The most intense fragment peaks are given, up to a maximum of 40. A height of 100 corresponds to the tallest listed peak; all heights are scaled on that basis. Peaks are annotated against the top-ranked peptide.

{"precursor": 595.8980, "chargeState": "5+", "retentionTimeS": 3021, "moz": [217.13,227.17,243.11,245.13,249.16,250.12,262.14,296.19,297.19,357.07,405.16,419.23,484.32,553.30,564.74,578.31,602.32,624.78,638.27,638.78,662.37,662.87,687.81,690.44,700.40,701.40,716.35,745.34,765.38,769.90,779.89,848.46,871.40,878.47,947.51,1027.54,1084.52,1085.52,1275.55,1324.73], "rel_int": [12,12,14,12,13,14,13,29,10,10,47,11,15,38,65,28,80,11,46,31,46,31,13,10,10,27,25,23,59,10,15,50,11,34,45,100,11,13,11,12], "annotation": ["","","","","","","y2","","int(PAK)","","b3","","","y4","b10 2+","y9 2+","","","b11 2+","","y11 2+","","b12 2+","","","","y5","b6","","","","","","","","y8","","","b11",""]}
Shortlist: {"C[+57.0215]PFPSRPDNGFVNYPAKPTLYYKDK picked at isotope +1": "probable, 90%"}
Modified residues: carbamidomethylation on C1
Formula: C138H200N34O38S
Calculated monoisotopic mass: 2973.4483 Da
Explained intensity: 44%
Protein match: Beta-2-glycoprotein 1 (APOH, P02749)
Location: 205-229
Species: Homo sapiens
Precursor neutral mass: 2974.454 Da (M+1 peak)
Stretches of unproven order: C1-F3, P4-R6, P7-G10, N13-Y14, P15-A16, P18-L20, Y22-K23, D24-K25

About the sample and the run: Sample from Homo sapiens. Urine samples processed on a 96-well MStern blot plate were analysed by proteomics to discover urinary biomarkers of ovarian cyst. Sample conditions: material: urine; method: MStern blot, Q Exactive, 75 min gradient, DDA. Proteins were subjected to digestion with trypsin. Fragmentation mode: HCD.